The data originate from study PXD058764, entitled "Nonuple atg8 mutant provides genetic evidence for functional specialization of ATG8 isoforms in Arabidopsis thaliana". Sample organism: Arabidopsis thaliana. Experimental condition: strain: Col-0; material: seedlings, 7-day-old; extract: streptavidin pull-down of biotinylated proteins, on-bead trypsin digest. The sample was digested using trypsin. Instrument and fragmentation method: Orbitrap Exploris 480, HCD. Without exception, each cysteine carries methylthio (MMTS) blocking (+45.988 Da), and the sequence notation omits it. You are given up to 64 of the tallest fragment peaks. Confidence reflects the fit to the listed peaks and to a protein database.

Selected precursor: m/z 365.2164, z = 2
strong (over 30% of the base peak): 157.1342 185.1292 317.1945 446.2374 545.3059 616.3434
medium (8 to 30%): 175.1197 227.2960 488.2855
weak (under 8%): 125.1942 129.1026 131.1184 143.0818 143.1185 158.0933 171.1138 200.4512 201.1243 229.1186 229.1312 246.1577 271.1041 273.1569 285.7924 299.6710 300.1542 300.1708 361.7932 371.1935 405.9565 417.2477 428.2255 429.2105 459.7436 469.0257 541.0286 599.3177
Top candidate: IAVEAAR (low, 50%); alternatively LAVEAAR (low, 50%)
Identified fragments, taking the likeliest candidate:
- y1, 175.1197
- y2, 246.1577
- y3, 317.1945
- y4, 446.2374
- y5, 545.3059
- y5²⁺, 273.1569
- y6, 616.3434
- b2, 185.1292
- y1-NH3, 158.0933
- y2-NH3, 229.1312
- y3-NH3, 300.1708
- y4-H2O, 428.2255
- y4-NH3, 429.2105
- y6-NH3, 599.3177
- y6-H2O²⁺, 299.6710
- a2, 157.1342
- int AA, 143.0818
- int AV-CO, 143.1185
- int AV, 171.1138
- int VE-CO, 201.1243
- int VE, 229.1186
- int AVE, 300.1542
- int AVEA, 371.1935